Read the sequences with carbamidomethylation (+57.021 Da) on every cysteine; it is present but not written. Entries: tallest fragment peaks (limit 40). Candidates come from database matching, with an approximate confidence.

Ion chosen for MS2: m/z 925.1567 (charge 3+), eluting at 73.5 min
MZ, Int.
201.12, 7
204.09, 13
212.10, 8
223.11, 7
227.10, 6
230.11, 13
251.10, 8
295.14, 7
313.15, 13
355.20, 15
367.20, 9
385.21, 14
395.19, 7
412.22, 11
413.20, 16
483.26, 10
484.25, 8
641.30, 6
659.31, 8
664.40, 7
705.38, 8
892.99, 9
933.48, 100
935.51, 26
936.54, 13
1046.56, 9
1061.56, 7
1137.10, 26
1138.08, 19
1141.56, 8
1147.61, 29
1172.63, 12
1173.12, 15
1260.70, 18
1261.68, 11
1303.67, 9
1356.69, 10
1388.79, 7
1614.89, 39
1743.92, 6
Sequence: QTTVAPTVTMEPEKITIPMGTTGTLR
Match confidence: 90%
Modified residues: none | Elemental formula: C119H205N31O40S2 | Theoretical neutral mass: 2772.4402 Da | Precursor mass error: +2.9 ppm | Explained intensity: 64% | Bond coverage: 11 of 25 | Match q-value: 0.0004
Marked peaks: 933.48 is y9 | 1614.89 is y15 | 1147.61 is y11 | 1137.10 is y21²⁺ | 1260.70 is y12 | 413.20 is b4-NH3 | 355.20 is internal PEK | 230.11 is b2 | 313.15 is b3-H2O | 1172.63 is y22²⁺ | 412.22 is b4-H2O | 483.26 is b5-H2O | 1046.56 is y10 | 659.31 is internal PTVTME | 705.38 is y7 | 212.10 is b2-H2O | 1141.56 is b11-H2O | 201.12 is internal TV | 1388.79 is y13 | 227.10 is internal EP | 1743.92 is y16

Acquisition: The sample under study is from Dreissena polymorpha. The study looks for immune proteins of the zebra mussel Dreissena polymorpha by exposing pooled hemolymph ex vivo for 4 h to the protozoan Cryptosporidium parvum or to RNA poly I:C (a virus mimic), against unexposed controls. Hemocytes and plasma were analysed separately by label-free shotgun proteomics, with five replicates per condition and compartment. The proteins were cleaved with trypsin. Spectra from Q Exactive HF.